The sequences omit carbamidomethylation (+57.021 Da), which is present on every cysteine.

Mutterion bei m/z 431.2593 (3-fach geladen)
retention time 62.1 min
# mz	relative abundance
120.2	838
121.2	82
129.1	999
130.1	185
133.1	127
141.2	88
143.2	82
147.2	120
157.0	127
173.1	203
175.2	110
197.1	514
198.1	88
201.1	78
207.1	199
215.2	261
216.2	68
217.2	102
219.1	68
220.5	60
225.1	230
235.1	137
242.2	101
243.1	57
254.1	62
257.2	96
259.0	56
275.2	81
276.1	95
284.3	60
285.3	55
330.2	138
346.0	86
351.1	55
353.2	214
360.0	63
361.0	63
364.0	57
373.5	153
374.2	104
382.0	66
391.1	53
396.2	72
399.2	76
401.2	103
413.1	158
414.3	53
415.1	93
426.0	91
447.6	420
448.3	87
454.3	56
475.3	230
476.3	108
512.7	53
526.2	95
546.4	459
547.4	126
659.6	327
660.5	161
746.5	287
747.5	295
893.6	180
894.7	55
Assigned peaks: 147.2 (y1); 275.2 (y2); 475.3 (y4); 659.6 (y6); 330.2 (y6^2+); 893.6 (y8); 447.6 (y8^2+); 399.2 (b4); 129.1 (y1-H2O); 257.2 (y2-H2O); 215.2 (a2); 374.2 (y7^2+ or b7^2+); 546.4 (y5 or b5); 746.5 (y7 or b7); 120.2 (imm. F); 660.5 (y6 M+1); 894.7 (y8 M+1)
Best candidate: ELGVFSLASIKK
Match probability: 0.99
Chemical formula: C60H102N14O17 | Calculated mass: 1290.7547 Da | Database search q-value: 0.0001 | Taxon: Methylorubrum extorquens | Order not fixed by the main ion series: E1-V4, F5-S6, L7-A8, S9-I10

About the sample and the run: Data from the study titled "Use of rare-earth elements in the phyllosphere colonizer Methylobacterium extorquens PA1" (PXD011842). Sampled organism(s): Methylorubrum extorquens PA1. Sample details: strain: PA1; material: bacterial cells; setting: in planta (Arabidopsis thaliana phyllosphere). The protease here was trypsin. MS instrument: Orbitrap Fusion | fragmentation: HCD. MS2 resolution: low (0.5 m/z tolerance).